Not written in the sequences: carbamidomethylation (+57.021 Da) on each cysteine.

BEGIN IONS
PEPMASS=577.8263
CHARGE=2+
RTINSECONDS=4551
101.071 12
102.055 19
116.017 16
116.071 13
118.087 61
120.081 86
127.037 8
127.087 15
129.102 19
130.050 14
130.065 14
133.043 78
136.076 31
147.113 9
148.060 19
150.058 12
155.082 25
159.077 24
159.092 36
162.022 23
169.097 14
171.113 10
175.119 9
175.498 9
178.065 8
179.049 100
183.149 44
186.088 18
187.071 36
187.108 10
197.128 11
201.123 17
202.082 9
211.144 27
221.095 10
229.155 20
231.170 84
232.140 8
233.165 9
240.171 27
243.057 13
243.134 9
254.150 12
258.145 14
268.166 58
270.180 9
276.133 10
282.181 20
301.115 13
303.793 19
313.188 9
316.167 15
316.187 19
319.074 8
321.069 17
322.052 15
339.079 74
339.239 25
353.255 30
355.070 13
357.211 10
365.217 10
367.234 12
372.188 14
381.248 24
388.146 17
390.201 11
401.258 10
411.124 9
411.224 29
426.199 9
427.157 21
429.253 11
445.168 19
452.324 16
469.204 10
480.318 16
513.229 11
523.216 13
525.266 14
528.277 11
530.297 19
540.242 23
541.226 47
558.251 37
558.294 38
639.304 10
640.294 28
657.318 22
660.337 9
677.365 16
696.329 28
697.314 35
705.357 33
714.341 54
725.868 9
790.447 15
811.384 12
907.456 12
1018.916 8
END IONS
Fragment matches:
118.087: y1 +V
231.170: y2 +I
187.071: b2 +DA
301.115: b3 +N
388.146: b4 +S
445.168: b5 +G
558.251: b6 +L
657.318: b7 +V
714.341: b8 +G
427.157: b5-H2O
540.242: b6-H2O
541.226: b6-NH3
639.304: b7-H2O
640.294: b7-NH3
696.329: b8-H2O
697.314: b8-NH3
907.456: b10-NH3
159.077: a2
254.150: VGP internal
258.145: SGL internal
268.166: GPI internal
270.180: GLV internal
357.211: SGLV internal
367.234: LVGP internal
372.188: NSGL internal
381.248: GPII internal
Leading candidate: DANSGLVGPIIV
P(correct): 0.99
Share of listed intensity explained: 33% | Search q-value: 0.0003 | Protein match: Hephaestin-like protein isoform X1 (LOC116308768, A0A6P8J5W3) | Residues: 914-925 | Observed mass: 1153.638 Da | Peptide ends: one end was not made by the enzyme | Residues whose order the peaks leave open: D1-A2, P9-I10

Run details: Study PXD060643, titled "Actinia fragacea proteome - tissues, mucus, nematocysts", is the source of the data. This sample is of Actinia fragacea origin. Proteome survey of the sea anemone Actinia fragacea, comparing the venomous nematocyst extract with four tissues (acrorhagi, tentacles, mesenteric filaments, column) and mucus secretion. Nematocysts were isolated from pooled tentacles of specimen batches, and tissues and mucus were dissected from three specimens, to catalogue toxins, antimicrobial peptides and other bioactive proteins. The protease here was trypsin. The fragmentation method was HCD, and the measurements were made on Q Exactive HF.